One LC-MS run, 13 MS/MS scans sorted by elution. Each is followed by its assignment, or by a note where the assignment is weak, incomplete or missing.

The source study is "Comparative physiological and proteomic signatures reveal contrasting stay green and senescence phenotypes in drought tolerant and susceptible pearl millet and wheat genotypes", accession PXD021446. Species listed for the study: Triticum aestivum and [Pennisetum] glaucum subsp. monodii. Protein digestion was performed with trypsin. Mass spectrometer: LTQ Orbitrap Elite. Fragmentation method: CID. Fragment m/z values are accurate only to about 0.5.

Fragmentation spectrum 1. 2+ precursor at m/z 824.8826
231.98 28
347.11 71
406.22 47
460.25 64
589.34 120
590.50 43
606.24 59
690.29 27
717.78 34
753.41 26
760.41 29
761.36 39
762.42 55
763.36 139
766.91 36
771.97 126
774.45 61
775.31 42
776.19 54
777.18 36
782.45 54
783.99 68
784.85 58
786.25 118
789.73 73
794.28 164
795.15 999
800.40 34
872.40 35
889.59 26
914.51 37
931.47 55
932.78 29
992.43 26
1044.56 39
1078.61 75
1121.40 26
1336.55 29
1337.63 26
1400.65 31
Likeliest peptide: unassigned

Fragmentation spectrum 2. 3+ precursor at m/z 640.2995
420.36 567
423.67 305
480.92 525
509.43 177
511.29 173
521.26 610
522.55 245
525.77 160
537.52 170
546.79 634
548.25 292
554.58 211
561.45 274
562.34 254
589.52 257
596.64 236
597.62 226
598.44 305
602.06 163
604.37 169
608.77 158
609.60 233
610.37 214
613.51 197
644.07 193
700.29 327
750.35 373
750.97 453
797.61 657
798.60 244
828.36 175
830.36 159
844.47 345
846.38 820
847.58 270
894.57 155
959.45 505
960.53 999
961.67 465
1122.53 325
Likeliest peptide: MK(+43.01)EGQNDIYYITGESK
Estimated probability: 0.25
Explained peaks:
mz,ion
960.53,y8
846.38,b7
797.61,y7
521.26,y5
420.36,y4
480.92,y8^2
959.45,b8
961.67,y8 M+1
750.35,b12^2
700.29,b11^2
1122.53,b9
423.67,b7^2
798.60,y7 M+1
828.36,b7-H2O
537.52,y9^2
894.57,y15^2

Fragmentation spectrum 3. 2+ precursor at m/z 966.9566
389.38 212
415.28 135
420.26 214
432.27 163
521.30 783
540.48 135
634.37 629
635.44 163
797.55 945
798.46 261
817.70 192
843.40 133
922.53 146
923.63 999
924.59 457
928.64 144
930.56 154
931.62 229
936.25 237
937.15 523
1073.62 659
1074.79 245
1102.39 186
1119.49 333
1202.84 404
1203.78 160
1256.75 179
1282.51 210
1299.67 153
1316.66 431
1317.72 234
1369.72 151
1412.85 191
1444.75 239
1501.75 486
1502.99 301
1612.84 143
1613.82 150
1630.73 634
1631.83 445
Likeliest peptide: MK(+43.01)EGQNEIYYITGESK
Estimated probability: 0.90
Calculated monoisotopic mass: 1931.8935 Da
Residues whose order the peaks leave open: M1-K2, I8-Y9, G13-K16
Explained peaks:
mz,ion
797.55,y7
521.30,y5
1073.62,y9
1630.73,y14
634.37,y6
1501.75,y13
1631.83,y14 M+1
1316.66,y11
1202.84,y10
1119.49,b9-NH3
798.46,y7 M+1
1074.79,y9 M+1
1444.75,y12
1317.72,y11 M+1
420.26,y4
1282.51,b10-NH3
432.27,b3
635.44,y6 M+1
1203.78,y10 M+1
1299.67,b10 or y11-NH3
1612.84,y14-H2O
415.28,b3-NH3
843.40,b7-NH3

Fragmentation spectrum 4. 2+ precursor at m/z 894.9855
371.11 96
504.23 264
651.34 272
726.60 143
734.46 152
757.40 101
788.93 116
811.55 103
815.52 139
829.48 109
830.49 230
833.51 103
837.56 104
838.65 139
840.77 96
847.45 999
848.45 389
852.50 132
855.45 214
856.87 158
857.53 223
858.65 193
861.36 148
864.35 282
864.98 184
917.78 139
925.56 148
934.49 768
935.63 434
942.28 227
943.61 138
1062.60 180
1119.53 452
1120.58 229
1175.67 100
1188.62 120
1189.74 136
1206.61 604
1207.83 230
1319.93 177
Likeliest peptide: VLEQLSGQSPVFSK(+43.01)AR
Estimated probability: 0.90
Calculated monoisotopic mass: 1787.9530 Da
Residues whose order the peaks leave open: V1-L2, E3-L5, P10-V11, S13-R16
Explained peaks:
mz,ion
847.45,y7
934.49,y8
1206.61,y11
1119.53,y10
935.63,y8 M+1
848.45,y7 M+1
651.34,y5
504.23,y4
830.49,y7-NH3
855.45,b8
1062.60,y9
1188.62,y11-H2O
788.93,y14^2
829.48,y7-H2O

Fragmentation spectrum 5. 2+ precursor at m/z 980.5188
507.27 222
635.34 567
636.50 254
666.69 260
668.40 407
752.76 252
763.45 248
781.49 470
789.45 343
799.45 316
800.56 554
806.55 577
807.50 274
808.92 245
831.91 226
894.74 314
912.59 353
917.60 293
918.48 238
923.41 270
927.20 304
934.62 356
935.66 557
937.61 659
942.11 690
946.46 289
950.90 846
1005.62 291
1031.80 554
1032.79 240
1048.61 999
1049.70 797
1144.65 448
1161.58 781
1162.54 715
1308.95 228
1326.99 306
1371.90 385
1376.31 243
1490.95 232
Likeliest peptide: TAIAIDTILNQK(+43.01)QMNSR
Estimated probability: 0.90
Calculated monoisotopic mass: 1959.0208 Da
Residues whose order the peaks leave open: T1-A2, I3-I5, D6-I8, M14-R17
Explained peaks:
mz,ion
1048.61,y8
1049.70,y8 M+1
1161.58,y9
1162.54,y9 M+1
806.55,y6
635.34,y5
781.49,b8-H2O
668.40,b7-H2O
934.62,y7
912.59,b9
799.45,b8
894.74,y15^2
917.60,y7-NH3
807.50,y6 M+1
636.50,y5 M+1
1490.95,y12
1308.95,b12-NH3
507.27,y4

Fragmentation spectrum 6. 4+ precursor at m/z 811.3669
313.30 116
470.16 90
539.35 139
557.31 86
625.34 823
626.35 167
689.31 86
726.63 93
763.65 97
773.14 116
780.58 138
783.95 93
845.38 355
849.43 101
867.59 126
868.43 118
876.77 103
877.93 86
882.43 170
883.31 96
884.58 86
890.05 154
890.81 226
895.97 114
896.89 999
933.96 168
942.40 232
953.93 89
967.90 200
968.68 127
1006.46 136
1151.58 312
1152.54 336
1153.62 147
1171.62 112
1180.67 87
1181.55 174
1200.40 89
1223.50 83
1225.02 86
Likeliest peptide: DNLTLWTSDNAEEGGDEIKEAASK(+43.01)PEGEGH
Estimated probability: 0.35
Explained peaks:
mz,ion
625.34,y6
942.40,y18^2
967.90,b27^3 or y27^3
933.96,y26^3
626.35,y6 M+1
539.35,b5-H2O
1006.46,y19^2
313.30,y6^2
1171.62,b22-H2O^2
1200.40,y23^2
1180.67,b22^2
557.31,b5

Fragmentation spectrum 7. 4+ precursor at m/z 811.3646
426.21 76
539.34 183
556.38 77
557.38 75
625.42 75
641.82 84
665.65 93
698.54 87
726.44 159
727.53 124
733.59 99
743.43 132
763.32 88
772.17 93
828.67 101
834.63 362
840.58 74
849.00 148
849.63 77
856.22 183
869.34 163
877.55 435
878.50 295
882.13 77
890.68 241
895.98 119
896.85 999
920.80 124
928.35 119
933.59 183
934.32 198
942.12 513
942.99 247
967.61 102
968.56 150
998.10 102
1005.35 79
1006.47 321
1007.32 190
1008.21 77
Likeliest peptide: DNLTLWTSDNAEEGGDEIK(+43.01)EAASKPEGEGH
Estimated probability: 0.75
Competing matches: DNLTLWTSDNAEEGGDEIKEAASK(+43.01)PEGEGH (confidence 0.10)
The doubt is over which residue is modified.
Explained peaks under the best match:
mz,ion
942.12,y18^2
877.55,y17^2
1006.47,y19^2
539.34,b5-H2O
726.44,b6-NH3
849.00,y16^2
743.43,b6
967.61,y27^3
698.54,y13^2
641.82,y12^2
556.38,y11^2
426.21,b4-H2O
625.42,y6

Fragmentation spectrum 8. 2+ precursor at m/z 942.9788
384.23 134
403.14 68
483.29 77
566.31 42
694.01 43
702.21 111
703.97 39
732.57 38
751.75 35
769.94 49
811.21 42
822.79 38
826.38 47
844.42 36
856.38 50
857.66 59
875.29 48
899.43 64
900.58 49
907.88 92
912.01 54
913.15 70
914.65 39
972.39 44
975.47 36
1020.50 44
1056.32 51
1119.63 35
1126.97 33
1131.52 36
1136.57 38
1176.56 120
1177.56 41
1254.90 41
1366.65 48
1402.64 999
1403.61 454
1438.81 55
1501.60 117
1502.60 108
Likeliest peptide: VIK(+43.01)VPEGFDYELYNR
Estimated probability: 0.75
Competing matches: (+43.01)-VIKVPEGFDYELYNR (confidence 0.15)
The doubt is over which residue is modified.
Explained peaks under the best match:
mz,ion
1402.64,y11
1403.61,y11 M+1
384.23,b3
1176.56,y9
1501.60,y12
702.21,y11^2
1502.60,y12 M+1
483.29,b4
972.39,y7
1177.56,y9 M+1
1119.63,y8

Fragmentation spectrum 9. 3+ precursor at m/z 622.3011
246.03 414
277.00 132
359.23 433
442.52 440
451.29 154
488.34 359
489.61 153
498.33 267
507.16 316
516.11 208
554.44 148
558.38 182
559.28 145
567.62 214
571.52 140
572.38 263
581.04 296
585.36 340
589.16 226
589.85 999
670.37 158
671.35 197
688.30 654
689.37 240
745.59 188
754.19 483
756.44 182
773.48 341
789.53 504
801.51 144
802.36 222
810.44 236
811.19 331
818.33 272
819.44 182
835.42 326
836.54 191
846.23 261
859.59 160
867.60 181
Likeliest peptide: MNLDDVFEQK(+43.01)NEIAR
Estimated probability: 0.90
Calculated monoisotopic mass: 1863.8785 Da
Residues whose order the peaks leave open: N2-V6, K10-N11, E12-A14
Explained peaks:
mz,ion
688.30,b6
754.19,y12^2 or b12^2
359.23,y3 or b3
246.03,y2 or b2
488.34,y4
773.48,y6
835.42,b7
846.23,b14^2
810.44,y13^2 or b13^2
589.16,b5 or y9^2
516.11,y8^2
671.35,b6-NH3
836.54,b7 M+1
756.44,y6-NH3
867.60,y14^2
670.37,b6-H2O
451.29,y7^2
801.51,b13-H2O^2 or y13-H2O^2

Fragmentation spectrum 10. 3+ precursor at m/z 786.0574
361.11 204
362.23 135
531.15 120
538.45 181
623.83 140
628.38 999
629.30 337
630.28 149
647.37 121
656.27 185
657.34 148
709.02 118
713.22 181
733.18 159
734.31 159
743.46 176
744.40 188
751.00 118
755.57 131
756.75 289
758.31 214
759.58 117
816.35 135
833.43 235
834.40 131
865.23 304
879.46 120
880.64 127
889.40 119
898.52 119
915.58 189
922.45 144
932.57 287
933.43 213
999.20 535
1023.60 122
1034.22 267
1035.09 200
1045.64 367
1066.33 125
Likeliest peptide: K(+43.01)DLYGNVVLSGGSTM(+15.99)FPGIADR
Estimated probability: 0.70
Competing matches: (+43.01)-KDLYGNVVLSGGSTM(+15.99)FPGIADR (confidence 0.15)
The doubt is over which residue is modified.
Explained peaks under the best match:
mz,ion
628.38,y6
1045.64,b9
629.30,y6 M+1
865.23,b16^2
932.57,b8
1034.22,b20^2
833.43,b7
758.31,y7-NH3
933.43,b8 M+1
361.11,y3
656.27,y13^2
713.22,y14^2
734.31,b6
922.45,y8
623.83,b12^2
816.35,b7-NH3
834.40,b7 M+1
1023.60,y9
531.15,y5
709.02,b14-H2O^2

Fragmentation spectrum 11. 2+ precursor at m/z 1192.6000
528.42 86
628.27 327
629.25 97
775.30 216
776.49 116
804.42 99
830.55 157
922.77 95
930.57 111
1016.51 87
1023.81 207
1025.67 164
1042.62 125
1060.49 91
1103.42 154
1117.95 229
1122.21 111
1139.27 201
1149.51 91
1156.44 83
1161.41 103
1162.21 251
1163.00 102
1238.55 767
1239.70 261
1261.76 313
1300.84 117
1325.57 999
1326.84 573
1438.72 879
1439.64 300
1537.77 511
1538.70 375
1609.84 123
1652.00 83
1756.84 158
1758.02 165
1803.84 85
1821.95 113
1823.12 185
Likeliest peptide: K(+43.01)DLYGNIVLSGGTTM(+15.99)FPGIADR
Estimated probability: 0.35
Explained peaks:
mz,ion
1325.57,y13
1438.72,y14
1238.55,y12
1537.77,y15
1538.70,y15 M+1
628.27,y6
1439.64,y14 M+1
1239.70,y12 M+1
775.30,y7
1758.02,b16 M+1
1756.84,b16
1042.62,b9-NH3
1609.84,b15
776.49,y7 M+1
1821.95,y18
629.25,y6 M+1
1803.84,y18-H2O

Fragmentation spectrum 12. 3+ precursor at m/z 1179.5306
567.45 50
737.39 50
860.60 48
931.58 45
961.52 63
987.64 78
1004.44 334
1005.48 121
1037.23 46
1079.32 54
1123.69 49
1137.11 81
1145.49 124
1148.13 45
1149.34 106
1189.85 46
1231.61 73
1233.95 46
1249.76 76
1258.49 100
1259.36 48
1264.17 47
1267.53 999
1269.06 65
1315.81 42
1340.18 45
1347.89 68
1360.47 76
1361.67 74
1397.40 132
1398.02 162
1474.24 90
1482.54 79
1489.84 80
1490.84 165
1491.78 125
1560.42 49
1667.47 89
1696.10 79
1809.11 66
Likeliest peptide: DNLTLWTSDITEDTAEEEIREAPK(+43.01)NDSSEGQ
Estimated probability: 0.35
Explained peaks:
mz,ion
1267.53,b22^2
1004.44,y9
1490.84,y26^2
1398.02,y25^2
1005.48,y9 M+1
1258.49,b22-H2O^2 or b22-NH3^2
1667.47,b29^2
1696.10,b30^2
1360.47,y12
1231.61,b21^2
737.39,y13^2
1189.85,y21^2
931.58,b8
1315.81,b23^2

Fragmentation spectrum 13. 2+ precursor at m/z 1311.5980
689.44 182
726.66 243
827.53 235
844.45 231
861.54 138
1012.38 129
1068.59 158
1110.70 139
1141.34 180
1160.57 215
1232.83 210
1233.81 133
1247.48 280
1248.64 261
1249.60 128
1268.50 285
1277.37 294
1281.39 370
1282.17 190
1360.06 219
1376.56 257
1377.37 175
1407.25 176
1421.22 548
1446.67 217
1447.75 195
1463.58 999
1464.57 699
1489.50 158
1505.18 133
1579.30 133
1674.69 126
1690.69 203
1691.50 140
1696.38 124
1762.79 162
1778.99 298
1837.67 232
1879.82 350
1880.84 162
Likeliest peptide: DNLTLWTSDISEDAAEEMK(+43.01)DAPK
Estimated probability: 0.35
Explained peaks:
mz,ion
1463.58,y13
1464.57,y13 M+1
1879.82,y17
1247.48,y11
1248.64,y11 M+1
1376.56,y12
844.45,b7
1446.67,y13-NH3
1447.75,y13-NH3 M+1
1377.37,y12 M+1
1880.84,y17 M+1
861.54,y7
1674.69,y15-NH3